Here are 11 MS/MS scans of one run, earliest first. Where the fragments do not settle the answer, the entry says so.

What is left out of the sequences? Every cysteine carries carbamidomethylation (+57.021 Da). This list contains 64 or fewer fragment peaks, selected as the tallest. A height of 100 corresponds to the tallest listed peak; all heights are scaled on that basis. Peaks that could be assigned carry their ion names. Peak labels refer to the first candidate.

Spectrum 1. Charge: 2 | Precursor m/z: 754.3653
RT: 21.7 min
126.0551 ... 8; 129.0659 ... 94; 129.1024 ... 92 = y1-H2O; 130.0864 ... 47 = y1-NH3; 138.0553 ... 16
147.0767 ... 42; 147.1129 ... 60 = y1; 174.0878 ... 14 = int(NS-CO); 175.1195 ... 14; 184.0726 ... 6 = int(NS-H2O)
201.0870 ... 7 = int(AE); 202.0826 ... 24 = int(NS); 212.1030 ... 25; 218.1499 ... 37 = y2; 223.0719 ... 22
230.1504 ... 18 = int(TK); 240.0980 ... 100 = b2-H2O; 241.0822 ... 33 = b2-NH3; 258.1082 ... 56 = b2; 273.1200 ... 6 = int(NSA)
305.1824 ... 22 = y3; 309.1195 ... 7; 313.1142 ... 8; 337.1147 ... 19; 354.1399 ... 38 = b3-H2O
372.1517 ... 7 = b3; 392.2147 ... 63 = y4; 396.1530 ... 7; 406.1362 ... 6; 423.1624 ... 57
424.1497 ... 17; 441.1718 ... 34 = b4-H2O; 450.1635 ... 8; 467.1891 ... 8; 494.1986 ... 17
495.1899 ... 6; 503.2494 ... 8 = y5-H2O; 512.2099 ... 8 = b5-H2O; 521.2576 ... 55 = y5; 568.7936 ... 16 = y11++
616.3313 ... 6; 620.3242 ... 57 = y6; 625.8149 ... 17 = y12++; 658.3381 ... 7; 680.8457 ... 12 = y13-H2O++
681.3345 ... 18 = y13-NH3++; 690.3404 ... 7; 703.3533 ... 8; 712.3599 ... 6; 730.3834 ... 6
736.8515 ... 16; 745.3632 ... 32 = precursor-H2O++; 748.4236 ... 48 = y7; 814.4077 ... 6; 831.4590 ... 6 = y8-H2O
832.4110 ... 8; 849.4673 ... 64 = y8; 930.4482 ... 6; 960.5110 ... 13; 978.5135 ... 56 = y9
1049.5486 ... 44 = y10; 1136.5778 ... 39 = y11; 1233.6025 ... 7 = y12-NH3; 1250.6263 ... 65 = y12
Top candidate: EQNSAETKVESSAK (almost certain)
Bonds covered: 12 of 13
From protein: Lipoprotein, putative (TDE_0421, Q73QM2)
Residues: 27-40
Protein's organism: Treponema denticola

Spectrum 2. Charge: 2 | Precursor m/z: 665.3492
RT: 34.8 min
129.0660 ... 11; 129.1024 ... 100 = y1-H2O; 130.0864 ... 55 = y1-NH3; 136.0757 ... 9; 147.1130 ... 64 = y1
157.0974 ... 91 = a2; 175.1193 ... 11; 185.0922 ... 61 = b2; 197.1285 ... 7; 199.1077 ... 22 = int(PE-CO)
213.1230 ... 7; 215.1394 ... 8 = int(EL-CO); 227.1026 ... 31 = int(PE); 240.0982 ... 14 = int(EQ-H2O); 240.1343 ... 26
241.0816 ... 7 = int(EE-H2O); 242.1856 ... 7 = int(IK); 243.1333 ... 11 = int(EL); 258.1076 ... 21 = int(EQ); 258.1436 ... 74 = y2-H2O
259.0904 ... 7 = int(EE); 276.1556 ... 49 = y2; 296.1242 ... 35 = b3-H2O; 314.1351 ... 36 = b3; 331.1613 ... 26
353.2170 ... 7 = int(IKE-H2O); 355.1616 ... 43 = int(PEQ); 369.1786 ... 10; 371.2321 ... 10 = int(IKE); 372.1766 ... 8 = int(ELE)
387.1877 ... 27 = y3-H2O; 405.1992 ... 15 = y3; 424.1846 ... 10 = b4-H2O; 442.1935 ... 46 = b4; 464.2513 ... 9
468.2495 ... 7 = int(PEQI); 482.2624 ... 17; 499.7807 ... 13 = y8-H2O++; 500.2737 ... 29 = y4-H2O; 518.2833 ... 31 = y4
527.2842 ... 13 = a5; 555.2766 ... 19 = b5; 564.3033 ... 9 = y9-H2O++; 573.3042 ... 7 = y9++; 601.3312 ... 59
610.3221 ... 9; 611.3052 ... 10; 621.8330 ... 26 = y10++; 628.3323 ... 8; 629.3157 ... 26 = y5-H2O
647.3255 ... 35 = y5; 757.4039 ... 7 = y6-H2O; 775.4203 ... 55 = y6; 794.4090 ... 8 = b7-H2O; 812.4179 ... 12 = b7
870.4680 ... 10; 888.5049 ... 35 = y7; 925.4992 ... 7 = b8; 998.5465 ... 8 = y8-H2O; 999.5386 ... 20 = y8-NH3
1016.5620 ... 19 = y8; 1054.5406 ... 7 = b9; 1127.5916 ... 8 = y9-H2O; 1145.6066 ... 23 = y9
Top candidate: SPEQIKELEEK (almost certain)
Bonds covered: 10 of 10

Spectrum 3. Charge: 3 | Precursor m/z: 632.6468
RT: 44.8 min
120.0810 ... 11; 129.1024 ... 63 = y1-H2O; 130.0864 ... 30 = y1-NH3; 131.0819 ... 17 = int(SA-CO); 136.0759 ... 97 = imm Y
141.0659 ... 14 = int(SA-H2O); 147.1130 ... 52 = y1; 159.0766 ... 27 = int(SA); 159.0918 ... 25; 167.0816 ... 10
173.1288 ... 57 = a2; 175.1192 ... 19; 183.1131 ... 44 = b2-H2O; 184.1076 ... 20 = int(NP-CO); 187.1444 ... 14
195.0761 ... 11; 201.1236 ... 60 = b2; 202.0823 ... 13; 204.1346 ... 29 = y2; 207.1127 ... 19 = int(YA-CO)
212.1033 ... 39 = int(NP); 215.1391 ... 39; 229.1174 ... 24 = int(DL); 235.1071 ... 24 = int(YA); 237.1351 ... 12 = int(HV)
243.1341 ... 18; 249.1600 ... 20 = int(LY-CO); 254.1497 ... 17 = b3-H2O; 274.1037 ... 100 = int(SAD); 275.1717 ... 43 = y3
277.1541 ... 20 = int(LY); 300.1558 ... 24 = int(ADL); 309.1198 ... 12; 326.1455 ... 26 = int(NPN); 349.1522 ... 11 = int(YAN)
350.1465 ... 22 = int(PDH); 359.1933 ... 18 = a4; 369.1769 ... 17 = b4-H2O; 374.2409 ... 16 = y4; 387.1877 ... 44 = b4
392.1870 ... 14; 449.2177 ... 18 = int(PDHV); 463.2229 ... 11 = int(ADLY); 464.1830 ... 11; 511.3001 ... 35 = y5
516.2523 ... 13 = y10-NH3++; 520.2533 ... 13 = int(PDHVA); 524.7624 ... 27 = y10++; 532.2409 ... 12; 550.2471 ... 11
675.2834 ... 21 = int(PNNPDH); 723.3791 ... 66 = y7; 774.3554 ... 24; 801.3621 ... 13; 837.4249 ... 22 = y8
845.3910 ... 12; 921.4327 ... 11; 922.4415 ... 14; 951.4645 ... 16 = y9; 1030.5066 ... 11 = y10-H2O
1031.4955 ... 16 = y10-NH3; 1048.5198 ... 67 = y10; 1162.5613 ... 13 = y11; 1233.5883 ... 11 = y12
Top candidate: ISADLYANPNNPDHVAGK (almost certain)
Bonds covered: 13 of 17
From protein: Citrate lyase alpha chain (citF, Q73M78)
Residues: 335-352
Protein's organism: Treponema denticola

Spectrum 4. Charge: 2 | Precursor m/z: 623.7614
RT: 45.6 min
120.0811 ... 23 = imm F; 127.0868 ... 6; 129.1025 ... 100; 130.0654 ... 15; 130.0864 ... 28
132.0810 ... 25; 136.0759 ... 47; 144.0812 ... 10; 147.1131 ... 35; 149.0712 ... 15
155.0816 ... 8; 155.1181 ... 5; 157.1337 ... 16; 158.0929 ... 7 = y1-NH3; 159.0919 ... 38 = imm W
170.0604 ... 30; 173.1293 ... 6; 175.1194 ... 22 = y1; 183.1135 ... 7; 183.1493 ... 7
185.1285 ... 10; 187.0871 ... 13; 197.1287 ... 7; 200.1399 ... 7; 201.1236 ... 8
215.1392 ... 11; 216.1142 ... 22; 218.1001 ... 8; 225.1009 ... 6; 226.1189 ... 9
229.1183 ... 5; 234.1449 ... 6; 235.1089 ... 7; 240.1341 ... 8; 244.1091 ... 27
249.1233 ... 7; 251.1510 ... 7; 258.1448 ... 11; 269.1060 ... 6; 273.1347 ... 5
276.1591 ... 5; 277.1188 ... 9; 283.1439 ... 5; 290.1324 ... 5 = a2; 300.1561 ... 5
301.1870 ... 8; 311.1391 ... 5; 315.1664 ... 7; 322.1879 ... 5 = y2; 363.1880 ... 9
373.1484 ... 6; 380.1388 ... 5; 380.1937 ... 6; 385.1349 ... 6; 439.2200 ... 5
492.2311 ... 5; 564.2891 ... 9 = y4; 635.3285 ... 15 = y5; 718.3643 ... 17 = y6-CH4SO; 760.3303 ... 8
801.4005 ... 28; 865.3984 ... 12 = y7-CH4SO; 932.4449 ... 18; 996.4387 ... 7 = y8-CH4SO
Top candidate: WMM[+15.9949]M[+15.9949]ANQFR (more likely than not) or WM[+15.9949]M[+15.9949]MANQFR (less likely) or WM[+15.9949]MM[+15.9949]ANQFR (less likely)
From protein: Trigger factor (tig, Q73M39)
Residues: 325-333
Protein's organism: Treponema denticola

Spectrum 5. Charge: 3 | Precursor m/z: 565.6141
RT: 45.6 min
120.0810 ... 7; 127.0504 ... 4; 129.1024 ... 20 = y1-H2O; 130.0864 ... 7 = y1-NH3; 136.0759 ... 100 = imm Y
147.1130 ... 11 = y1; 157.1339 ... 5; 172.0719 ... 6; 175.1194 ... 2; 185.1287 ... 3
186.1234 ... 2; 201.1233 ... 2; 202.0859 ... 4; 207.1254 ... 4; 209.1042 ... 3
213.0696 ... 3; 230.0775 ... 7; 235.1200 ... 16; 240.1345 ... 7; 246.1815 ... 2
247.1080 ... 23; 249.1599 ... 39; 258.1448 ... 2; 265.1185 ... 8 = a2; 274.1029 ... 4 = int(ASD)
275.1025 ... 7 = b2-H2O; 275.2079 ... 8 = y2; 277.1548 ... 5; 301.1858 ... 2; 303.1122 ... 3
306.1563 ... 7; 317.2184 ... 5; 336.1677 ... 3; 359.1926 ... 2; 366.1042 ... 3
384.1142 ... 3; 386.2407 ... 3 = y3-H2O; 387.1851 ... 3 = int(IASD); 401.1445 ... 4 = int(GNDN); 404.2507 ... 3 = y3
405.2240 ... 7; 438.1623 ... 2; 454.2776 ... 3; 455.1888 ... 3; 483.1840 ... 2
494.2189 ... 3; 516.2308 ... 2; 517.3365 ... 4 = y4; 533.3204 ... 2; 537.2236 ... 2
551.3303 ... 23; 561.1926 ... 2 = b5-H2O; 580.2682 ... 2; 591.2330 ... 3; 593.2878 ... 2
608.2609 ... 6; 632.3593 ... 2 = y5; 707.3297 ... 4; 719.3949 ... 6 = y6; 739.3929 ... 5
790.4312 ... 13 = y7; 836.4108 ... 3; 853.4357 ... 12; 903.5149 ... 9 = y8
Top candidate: EYGNDNVIASDIEKK (almost certain)
Bonds covered: 8 of 14
From protein: NAD-dependent epimerase/dehydratase domain-containing protein (TDE_2401, Q73JL7)
Residues: 26-40
Protein's organism: Treponema denticola

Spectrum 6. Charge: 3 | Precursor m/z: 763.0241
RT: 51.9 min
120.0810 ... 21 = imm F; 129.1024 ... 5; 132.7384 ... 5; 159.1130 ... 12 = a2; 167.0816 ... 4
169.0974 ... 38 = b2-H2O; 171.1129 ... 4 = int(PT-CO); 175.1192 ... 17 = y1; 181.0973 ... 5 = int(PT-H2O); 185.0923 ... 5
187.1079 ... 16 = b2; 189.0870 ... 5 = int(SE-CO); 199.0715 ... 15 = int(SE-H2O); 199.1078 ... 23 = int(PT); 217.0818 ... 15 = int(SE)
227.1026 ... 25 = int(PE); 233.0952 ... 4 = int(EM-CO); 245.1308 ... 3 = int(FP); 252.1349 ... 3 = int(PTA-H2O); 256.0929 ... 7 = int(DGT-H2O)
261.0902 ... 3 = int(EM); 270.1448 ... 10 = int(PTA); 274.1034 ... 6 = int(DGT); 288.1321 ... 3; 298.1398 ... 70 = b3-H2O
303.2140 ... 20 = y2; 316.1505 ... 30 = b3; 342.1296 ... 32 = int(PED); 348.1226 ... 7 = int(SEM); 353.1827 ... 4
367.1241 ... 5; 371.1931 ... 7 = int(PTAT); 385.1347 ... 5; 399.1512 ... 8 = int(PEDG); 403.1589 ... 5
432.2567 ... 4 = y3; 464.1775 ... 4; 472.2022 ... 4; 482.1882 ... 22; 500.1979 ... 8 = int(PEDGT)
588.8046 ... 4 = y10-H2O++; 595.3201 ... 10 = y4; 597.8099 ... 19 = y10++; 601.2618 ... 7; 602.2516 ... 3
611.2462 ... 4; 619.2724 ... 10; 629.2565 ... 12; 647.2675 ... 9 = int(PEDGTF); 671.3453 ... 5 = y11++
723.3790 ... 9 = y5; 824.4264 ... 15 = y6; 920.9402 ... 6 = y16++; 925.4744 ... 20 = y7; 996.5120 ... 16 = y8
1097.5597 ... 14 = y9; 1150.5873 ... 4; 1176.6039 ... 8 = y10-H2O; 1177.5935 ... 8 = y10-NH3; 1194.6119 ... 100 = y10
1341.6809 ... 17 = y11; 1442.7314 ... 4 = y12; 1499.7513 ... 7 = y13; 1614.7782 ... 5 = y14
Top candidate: VSEMPEDGTFPTATTQYEKR (almost certain)
Bonds covered: 17 of 19
From protein: Pyruvate ferredoxin/flavodoxin oxidoreductase family protein (TDE_0665, Q73PY0)
Residues: 664-683
Protein's organism: Treponema denticola

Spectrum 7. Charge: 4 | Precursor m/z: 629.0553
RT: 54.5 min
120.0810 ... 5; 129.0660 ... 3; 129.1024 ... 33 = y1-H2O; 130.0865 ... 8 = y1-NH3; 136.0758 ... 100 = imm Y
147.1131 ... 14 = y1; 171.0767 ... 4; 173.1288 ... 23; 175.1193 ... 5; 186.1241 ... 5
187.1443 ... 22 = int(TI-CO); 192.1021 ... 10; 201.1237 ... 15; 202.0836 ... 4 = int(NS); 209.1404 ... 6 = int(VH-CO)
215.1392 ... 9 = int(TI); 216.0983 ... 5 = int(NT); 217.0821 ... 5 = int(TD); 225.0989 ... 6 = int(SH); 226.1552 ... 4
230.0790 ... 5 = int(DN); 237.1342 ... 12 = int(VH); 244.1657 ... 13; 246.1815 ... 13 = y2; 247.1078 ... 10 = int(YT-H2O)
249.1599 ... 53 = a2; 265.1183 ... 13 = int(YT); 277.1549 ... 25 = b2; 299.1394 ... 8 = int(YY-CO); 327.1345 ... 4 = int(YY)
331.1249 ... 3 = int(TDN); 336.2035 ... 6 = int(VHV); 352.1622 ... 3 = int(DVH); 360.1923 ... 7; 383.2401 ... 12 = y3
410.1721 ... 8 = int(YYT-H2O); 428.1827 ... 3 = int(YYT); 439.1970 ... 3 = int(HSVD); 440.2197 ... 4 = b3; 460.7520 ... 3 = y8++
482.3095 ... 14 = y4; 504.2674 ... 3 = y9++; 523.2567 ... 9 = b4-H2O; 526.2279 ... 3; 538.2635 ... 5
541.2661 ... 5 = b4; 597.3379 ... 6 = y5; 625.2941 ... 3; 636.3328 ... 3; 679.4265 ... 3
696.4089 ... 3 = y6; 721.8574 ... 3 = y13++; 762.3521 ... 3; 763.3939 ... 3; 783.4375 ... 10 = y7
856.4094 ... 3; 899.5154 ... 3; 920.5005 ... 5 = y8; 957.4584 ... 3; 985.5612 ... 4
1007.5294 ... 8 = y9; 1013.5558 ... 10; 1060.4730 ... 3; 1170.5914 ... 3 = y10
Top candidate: LYYTITDNSGNTYSHSVDVHVK (almost certain)
Bonds covered: 14 of 21
From protein: Uncharacterized protein (TDE_2708, Q73J68)
Residues: 1141-1162
Protein's organism: Treponema denticola

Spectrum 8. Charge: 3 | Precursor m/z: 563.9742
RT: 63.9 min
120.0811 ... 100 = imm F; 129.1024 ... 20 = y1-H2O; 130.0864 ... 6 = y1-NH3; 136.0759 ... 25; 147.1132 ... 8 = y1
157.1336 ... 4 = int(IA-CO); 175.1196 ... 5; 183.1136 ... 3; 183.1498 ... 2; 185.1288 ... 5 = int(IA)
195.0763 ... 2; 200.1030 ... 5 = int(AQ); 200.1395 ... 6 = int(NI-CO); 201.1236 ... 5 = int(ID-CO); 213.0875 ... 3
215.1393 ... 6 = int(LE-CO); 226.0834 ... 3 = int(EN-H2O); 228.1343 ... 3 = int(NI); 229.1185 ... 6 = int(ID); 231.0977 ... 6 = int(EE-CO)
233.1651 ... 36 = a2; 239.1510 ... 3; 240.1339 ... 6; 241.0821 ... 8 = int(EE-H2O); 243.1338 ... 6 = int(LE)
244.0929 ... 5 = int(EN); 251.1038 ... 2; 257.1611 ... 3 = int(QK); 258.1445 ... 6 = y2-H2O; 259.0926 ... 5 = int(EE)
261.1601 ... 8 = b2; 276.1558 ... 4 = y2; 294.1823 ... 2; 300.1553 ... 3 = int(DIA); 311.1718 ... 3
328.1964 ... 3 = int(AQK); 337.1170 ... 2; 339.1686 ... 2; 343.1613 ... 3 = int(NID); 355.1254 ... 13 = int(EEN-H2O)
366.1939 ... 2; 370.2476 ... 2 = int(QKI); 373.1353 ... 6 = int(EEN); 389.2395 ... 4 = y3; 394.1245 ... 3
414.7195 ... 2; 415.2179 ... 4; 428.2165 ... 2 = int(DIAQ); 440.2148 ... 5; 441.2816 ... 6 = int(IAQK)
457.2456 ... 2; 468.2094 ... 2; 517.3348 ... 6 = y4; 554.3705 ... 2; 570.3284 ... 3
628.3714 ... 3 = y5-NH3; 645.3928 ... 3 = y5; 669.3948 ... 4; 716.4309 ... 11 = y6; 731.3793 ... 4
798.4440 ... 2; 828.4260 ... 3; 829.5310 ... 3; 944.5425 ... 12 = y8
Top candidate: FLEENIDIAQKIEK (almost certain)
Bonds covered: 8 of 13
From protein: Protein RecA (recA, P62221)
Residues: 321-334
Protein's organism: Treponema denticola

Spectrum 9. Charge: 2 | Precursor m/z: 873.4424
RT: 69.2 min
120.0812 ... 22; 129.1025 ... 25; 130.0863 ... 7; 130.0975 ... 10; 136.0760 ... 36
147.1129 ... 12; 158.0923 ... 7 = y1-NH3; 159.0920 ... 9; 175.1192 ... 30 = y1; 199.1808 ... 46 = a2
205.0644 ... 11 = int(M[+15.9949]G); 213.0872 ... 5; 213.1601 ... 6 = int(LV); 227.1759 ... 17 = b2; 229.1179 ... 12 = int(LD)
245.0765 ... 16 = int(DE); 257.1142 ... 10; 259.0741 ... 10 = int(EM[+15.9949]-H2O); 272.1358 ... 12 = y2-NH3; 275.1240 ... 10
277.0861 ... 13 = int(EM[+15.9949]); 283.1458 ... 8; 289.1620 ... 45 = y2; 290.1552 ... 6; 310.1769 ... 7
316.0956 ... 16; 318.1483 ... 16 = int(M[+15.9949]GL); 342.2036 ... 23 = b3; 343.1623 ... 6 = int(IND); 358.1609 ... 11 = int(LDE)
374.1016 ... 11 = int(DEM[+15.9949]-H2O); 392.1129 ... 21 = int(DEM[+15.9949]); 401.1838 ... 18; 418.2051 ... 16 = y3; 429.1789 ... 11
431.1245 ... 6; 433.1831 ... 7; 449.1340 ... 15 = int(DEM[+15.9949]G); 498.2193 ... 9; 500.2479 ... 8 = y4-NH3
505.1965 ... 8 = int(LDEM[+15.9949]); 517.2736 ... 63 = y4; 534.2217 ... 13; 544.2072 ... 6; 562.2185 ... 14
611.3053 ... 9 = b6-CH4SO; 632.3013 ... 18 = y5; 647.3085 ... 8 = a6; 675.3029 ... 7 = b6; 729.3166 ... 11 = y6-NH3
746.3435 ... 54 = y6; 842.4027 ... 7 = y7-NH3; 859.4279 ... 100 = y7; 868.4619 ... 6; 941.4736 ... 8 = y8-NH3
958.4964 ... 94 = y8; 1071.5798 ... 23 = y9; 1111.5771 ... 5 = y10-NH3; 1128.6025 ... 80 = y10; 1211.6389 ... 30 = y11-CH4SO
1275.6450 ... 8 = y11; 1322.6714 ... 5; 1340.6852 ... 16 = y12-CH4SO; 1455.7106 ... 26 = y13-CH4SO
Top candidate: ILDEM[+15.9949]GLVINDVENR (almost certain)
Bonds covered: 13 of 14
From protein: Uncharacterized protein (TDE_2293, Q73KC5)
Residues: 179-193
Protein's organism: Treponema denticola

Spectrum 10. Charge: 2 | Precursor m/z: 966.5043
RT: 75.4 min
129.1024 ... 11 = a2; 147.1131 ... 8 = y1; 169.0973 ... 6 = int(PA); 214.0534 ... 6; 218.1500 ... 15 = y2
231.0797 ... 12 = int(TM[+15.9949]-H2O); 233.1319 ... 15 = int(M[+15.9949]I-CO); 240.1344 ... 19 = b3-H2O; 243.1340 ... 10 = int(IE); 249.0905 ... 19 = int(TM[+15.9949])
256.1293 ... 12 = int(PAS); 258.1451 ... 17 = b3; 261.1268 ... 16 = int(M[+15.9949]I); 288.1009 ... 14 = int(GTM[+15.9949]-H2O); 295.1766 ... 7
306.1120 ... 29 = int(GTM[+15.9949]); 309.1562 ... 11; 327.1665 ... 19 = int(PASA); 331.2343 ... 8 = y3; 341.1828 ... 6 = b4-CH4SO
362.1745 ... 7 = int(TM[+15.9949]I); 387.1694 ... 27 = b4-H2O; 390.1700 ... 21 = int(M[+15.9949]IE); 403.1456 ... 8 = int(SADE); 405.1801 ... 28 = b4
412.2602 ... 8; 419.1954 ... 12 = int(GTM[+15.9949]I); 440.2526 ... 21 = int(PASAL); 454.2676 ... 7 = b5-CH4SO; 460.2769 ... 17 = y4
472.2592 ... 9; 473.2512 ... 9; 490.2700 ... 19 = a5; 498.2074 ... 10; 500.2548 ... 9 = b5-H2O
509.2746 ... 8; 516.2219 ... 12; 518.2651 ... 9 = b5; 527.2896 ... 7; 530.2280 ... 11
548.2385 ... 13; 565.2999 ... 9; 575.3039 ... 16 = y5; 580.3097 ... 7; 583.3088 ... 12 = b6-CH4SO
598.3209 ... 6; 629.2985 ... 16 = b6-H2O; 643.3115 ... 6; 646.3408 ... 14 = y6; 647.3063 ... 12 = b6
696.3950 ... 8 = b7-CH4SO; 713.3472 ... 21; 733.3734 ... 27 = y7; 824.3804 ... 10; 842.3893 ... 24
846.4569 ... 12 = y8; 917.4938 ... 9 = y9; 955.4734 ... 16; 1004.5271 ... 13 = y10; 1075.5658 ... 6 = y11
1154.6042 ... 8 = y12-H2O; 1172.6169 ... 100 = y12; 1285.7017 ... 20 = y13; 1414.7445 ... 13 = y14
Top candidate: VGTM[+15.9949]IELPASALSADEIAK (almost certain)
Bonds covered: 16 of 18
From protein: Pyruvate, phosphate dikinase (TDE_0844, Q73PF5)
Residues: 744-762
Protein's organism: Treponema denticola

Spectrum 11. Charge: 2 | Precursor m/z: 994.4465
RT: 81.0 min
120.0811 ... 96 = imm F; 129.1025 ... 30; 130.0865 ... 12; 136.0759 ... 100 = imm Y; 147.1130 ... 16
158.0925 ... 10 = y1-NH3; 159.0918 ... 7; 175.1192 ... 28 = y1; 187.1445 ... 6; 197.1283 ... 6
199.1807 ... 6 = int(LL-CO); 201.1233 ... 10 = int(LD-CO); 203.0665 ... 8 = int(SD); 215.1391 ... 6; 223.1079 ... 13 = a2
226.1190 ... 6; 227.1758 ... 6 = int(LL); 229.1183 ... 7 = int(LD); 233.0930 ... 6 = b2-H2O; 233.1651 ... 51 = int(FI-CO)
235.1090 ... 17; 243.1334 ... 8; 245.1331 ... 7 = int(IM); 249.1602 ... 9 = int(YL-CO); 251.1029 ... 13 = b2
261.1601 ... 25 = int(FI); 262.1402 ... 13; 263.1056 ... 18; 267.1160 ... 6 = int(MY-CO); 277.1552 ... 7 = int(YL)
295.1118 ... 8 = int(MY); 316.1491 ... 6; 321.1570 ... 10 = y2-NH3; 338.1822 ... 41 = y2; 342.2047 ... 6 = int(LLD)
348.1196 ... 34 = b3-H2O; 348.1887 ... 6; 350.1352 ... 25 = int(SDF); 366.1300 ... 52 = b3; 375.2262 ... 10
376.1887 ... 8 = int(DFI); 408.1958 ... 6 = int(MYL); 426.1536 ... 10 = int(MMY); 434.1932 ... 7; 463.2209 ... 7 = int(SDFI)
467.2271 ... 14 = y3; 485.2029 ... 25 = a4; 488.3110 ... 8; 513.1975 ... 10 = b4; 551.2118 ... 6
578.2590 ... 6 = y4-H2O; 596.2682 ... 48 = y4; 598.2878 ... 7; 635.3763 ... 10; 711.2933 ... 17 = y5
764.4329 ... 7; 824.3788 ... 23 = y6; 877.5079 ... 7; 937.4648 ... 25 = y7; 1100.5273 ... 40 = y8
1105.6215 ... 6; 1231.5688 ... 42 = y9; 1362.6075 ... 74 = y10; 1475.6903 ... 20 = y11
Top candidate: YSDFIMMYLLDEEYR (almost certain)
Bonds covered: 13 of 14
From protein: Spermidine N1-acetyltransferase, putative (TDE_0263, Q73R29)
Residues: 158-172
Protein's organism: Treponema denticola

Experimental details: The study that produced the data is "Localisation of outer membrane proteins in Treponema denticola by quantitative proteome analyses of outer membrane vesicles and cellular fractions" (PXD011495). This one is from Treponema denticola ATCC 35405. Label-free proteomics of Treponema denticola outer membrane vesicles and cellular fractions to localise outer membrane proteins and lipoproteins. Whole cell samples are compared with other fractions across replicates. Sample conditions: strain: ATCC 35405. Enzymatic digestion was performed using trypsin. Setup: Q Exactive, HCD.